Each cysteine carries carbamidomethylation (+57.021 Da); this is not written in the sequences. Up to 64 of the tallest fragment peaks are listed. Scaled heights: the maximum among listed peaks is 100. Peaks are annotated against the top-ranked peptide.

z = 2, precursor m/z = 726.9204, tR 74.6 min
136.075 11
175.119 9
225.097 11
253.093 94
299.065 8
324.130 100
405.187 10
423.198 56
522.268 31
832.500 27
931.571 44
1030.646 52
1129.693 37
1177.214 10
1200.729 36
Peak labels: {"immonium Y": 136.08, "a2": 225.10, "b2": 253.09, "b3": 324.13, "b4-H2O": 405.19, "b4": 423.20, "b5": 522.27, "y7": 832.50, "y8": 931.57, "y9": 1030.65, "y10": 1129.69, "y11": 1200.73}
Candidate peptides:
1. DHAVVVAVYRPVK 90%
Modifications: none | Chemical formula: C67H109N19O17 | Calculated monoisotopic mass: 1451.8249 Da | Species: Caenorhabditis elegans | Observed mass: 1451.826 Da | Stretches of unproven order: D1-H2, A7-K13

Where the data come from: The sample is from Caenorhabditis elegans. Experimental condition: material: whole animals, neuronal proteins labelled by TurboID; genotype: pkc-1(nj3) loss of function; pan-neuronal TurboID; time: young adult; extract: streptavidin-enriched proteins, total peptides. Digestion enzyme: trypsin. Spectra were acquired by HCD fragmentation; the instrument was Q Exactive HF.